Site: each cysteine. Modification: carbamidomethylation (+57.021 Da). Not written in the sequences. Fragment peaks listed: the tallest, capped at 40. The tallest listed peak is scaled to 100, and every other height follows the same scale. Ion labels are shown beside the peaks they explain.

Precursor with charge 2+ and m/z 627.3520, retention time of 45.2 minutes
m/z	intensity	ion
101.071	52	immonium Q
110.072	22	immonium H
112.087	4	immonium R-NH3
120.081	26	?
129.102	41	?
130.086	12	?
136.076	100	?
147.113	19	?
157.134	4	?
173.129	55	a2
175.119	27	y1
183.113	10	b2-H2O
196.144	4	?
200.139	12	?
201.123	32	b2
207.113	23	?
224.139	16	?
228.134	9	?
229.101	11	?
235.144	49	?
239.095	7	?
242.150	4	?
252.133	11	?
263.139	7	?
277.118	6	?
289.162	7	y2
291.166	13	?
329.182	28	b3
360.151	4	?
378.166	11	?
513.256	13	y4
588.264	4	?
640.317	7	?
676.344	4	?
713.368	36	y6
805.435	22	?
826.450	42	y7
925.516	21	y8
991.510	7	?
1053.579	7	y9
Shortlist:
- SLQVLSLSHNR, confident
PTMs: none; Chemical formula: C53H92N18O17; Backbone bonds with an ion: 7 of 10; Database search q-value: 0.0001; Neutral mass: 1252.689 Da

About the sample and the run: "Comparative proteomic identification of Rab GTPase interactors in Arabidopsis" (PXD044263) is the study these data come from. The sample material stems from Arabidopsis thaliana. Experimental condition: strain: Col-0; material: roots; treatment: naphthyl acetic acid; dose: 5 µM; time: 3 days after treatment (17 days growth); medium: 0.3x Murashige and Skoog, 1% sucrose, liquid; extract: anti-GFP co-immunoprecipitation of crosslinked microsomes. Enzymatic digestion was performed using trypsin. For these measurements the instrument was Q Exactive.